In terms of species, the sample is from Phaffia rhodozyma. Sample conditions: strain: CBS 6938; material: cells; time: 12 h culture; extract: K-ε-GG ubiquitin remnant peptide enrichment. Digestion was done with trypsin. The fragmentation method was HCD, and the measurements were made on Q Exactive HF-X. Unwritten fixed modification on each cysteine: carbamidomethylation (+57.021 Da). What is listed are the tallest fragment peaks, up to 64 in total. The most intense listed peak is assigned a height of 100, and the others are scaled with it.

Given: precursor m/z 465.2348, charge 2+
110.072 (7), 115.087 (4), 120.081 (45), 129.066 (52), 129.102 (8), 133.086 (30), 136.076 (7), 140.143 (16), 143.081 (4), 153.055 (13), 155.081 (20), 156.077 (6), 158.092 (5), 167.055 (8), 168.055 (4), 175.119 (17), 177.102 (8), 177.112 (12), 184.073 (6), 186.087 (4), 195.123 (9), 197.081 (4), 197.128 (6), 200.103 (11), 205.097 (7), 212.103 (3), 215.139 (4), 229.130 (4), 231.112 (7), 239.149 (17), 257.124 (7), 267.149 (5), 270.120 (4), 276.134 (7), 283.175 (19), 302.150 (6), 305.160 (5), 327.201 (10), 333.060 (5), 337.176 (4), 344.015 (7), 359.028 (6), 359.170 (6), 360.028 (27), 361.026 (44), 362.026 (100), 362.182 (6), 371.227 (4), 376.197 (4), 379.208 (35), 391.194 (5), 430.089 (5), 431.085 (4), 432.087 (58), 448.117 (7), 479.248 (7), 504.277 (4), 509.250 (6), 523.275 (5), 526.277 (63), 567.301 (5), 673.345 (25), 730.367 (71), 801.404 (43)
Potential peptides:
1) GAAGFFGFR	99%
Formula: C45H60N12O10; Intensity explained: 44%; Cleavages seen: 6 of 8; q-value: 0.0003; From protein: dynamin GTPase (A0A0F7SU76); Protein's organism: Phaffia rhodozyma; Precursor neutral mass: 928.455 Da; Stretches of unproven order: G1-A2, G7-F8
Marked peaks: y1 175.12; y3 379.21; y4 526.28; y5 673.35; y5^2 337.18; y6 730.37; y7 801.40; b2 129.07; b3 200.10; b4 257.12; y1-NH3 158.09; y2-NH3 305.16; y3-NH3 362.18; y4-NH3 509.25; a4 229.13; AA-CO internal 115.09; AA internal 143.08; GF-CO internal 177.10; GF internal 205.10; AGF internal 276.13; imm. F 120.08